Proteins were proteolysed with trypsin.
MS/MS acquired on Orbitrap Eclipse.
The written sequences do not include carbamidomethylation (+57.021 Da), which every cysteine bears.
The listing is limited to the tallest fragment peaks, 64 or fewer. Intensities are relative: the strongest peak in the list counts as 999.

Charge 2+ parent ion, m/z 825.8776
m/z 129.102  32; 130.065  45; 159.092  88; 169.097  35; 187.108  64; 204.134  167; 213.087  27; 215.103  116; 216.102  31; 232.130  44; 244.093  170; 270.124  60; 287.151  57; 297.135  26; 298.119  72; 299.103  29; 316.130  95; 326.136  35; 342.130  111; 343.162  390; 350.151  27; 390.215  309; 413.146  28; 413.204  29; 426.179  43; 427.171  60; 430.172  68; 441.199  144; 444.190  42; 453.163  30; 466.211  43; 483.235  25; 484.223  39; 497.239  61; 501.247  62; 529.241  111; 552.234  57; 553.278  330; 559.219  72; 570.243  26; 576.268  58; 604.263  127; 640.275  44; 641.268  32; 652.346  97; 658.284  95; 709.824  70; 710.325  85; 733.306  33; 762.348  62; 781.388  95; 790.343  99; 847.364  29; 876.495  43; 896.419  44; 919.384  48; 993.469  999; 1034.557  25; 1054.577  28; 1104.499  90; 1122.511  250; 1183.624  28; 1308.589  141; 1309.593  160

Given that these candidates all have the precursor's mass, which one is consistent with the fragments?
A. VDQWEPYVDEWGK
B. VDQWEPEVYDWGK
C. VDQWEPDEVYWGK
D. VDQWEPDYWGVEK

C.

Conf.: very high, 99%
Assigned peaks:
129.102  y1-H2O
159.092  W immonium
187.108  a2
204.134  y2
213.087  internal-PD
215.103  b2
244.093  internal-DQ
298.119  internal-WE-H2O
316.130  internal-WE
326.136  b3-NH3
342.130  internal-EPD
343.162  b3
350.151  internal-YW
390.215  y3
426.179  internal-QWE-H2O
430.172  internal-DQW
441.199  internal-PDEV
444.190  internal-QWE
497.239  y8^2+
501.247  a4
529.241  b4
553.278  y4
559.219  internal-DQWE
604.263  internal-PDEVY
640.275  b5-H2O
652.346  y5
658.284  b5
709.824  y11-H2O^2+
710.325  y11-H2O^2+ 13C
781.388  y6
790.343  internal-PDEVYW
896.419  y7
993.469  y8
1104.499  y9-H2O
1122.511  y9
1308.589  y10
1309.593  y10 13C